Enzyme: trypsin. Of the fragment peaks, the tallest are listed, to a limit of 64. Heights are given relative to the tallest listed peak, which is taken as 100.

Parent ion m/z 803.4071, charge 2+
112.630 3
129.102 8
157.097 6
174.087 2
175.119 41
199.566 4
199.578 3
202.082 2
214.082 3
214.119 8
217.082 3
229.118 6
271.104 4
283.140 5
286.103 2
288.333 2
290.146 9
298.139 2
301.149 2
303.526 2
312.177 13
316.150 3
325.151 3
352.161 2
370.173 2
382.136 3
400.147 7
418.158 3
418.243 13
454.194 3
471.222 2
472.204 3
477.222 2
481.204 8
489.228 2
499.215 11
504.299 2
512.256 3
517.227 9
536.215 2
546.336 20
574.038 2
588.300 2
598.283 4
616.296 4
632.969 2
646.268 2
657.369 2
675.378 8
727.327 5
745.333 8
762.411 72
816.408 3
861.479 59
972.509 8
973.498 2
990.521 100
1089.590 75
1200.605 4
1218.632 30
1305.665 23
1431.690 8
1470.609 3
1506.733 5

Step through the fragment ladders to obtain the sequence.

Converting the precursor at m/z 803.4071 (2+) to neutral mass gives 1604.800 Da.

With water plus a proton (19.018) as the starting point, the y ladder from the C-terminus reads:
y1 175.119: +156.101 = R
y2 290.146: +115.027 = D
y3 418.243: +128.097 = K
y4 546.336: +128.093 = K
y5 675.378: +129.042 = E
y6 762.411: +87.033 = S
y7 861.479: +99.068 = V
y8 990.521: +129.042 = E
y9 1089.590: +99.069 = V
y10 1218.632: +129.042 = E
y11 1305.665: +87.033 = S
y ion 1506.733: +201.068 = perhaps N + S (order unknown)
Delta (MH+ - last y): 99.07 = V

b ions read from the N-terminal end; the starting point is a proton (1.007):
b ion 157.097: +156.090 = perhaps R, or G + V (order unknown)
b ion 214.119: +57.022 = G
b ion 301.149: +87.030 = S
b ion 517.227: +216.078 = perhaps D + T, or E + S (order unknown)
b ion 616.296: +99.069 = V
b ion 745.333: +129.037 = E
b ion 1431.690: +686.357 = an unresolved gap
(MH+ - H2O) less the final b ion: 156.11 = R

Given the precursor mass, the b ion at 157.097 and the y ion at 1506.733 break bonds that are 57.02 apart: G

Assigned peptide VGGSSEVEVSEKKDR, theoretical mass 1604.801 Da.

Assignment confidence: 0.99
Peaks accounted for:
- y8, 990.52
- y9, 1089.59
- y6, 762.41
- y7, 861.48
- y1, 175.12
- y10, 1218.63
- y11, 1305.67
- y4, 546.34
- y3, 418.24
- b6-H2O, 499.22
- b6, 517.23
- y2, 290.15
- b14, 1431.69
- b3, 214.12
- b8, 745.33
- a2, 129.10
- y5, 675.38
- y8-H2O, 972.51
- b2, 157.10
- internal-EV, 229.12
- y14, 1506.73
- b4-H2O, 283.14
- b8-H2O, 727.33
- b7, 616.30
- b7-H2O, 598.28
- internal-SEV, 316.15
- internal-SE, 217.08
- b5-H2O, 370.17
- y8-NH3, 973.50
- a6, 489.23
- internal-SEV-H2O, 298.14
- internal-GGS, 202.08
- a7, 588.30
- y5-H2O, 657.37
- b4, 301.15